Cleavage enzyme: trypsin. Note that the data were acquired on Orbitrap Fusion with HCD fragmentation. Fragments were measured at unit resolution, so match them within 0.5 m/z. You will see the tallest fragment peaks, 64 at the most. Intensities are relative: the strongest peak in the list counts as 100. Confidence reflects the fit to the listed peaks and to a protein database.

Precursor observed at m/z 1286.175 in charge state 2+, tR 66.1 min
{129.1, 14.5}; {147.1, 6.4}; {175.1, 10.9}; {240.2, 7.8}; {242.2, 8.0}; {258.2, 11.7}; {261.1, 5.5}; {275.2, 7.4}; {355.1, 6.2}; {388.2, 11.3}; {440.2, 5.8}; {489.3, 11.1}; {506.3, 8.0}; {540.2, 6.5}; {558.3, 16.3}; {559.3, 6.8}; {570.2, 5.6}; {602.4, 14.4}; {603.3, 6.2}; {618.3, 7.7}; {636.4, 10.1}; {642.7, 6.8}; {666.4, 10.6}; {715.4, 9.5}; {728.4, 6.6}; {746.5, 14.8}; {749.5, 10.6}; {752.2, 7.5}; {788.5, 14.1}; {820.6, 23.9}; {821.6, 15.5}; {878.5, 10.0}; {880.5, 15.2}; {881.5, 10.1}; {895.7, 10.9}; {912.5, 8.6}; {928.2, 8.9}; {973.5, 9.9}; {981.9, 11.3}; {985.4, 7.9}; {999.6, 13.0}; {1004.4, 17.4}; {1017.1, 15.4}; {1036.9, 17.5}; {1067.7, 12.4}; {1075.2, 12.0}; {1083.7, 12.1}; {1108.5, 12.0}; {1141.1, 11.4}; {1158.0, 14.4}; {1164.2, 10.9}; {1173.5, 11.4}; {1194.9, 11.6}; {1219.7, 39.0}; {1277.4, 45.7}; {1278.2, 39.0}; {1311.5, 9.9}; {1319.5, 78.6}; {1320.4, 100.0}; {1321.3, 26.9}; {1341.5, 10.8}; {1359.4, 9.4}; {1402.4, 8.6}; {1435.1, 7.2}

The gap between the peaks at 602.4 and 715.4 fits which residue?
Measured gap 113.0 versus residue mass 113.1: a match to leucine or isoleucine (L/I).

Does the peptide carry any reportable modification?
No modifications to list.

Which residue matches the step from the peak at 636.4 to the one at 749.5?
A residue mass of 113.1, that of leucine or isoleucine (L/I), matches the observed gap of 113.1.

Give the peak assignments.
y1 +K = 147.1; y2 +Q = 275.2; y3 +L = 388.2; y4 +T = 489.3; y5 +L = 602.4; y6 +I = 715.4; y18^2 = 1036.9; b5 = 636.4; b6 +L = 749.5; b7 +E = 878.5; b11 = 1320.4; b17^2 = 985.4; y1-H2O = 129.1; b2-H2O = 240.2; b5-H2O = 618.3; b2 or y2-NH3 = 258.2; precursor-H2O^2 = 1277.4; y5 iso1 = 603.3; b11 iso1 = 1321.3

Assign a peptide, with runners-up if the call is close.
EQLQHLETQNVSFSSQILTLQK
P(correct): 0.99

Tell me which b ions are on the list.
b5, b6, b7, b11 and b17.

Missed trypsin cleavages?
No, none.